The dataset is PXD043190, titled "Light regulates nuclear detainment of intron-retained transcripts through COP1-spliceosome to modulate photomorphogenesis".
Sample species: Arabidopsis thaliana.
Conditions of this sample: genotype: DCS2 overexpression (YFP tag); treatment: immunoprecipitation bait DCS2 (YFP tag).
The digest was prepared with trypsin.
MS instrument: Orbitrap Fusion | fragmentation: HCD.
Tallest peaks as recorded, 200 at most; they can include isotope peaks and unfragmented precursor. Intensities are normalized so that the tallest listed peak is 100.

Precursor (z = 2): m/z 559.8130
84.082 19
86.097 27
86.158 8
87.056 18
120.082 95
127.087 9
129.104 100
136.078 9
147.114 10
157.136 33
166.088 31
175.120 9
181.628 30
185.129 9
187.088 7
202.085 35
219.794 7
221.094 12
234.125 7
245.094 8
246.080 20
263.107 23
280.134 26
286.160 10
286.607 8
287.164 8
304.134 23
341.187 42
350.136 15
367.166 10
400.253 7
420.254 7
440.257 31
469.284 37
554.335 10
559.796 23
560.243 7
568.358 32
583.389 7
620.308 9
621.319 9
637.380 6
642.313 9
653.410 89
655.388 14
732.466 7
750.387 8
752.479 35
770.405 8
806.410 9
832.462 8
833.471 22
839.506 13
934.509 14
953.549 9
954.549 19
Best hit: ALKPSGVVSNF
P(correct): 0.99
Modified residues: none
Chemical formula: C51H83N13O15
Calculated monoisotopic mass: 1117.6132 Da
Error: -1.5 ppm
Intensity explained: 54%
Observed mass: 1117.611 Da
Order not shown by the fragments: A1-L2, P4-G6
Interpreted peaks: 120.082 immonium F, 653.410 b7, 341.187 internal PSGV, 202.085 internal SN, 752.479 b8, 157.136 a2, 440.257 internal PSGVV, 166.088 y1, 86.097 immonium L/I, 280.134 y2, 263.107 y2-NH3, 84.082 immonium K-NH3, 87.056 immonium N, 350.136 y3-NH3, 934.509 y9, 839.506 b9, 554.335 b6, 367.166 y3, 185.129 b2, 806.410 y8, 953.549 b10, 420.254 b9++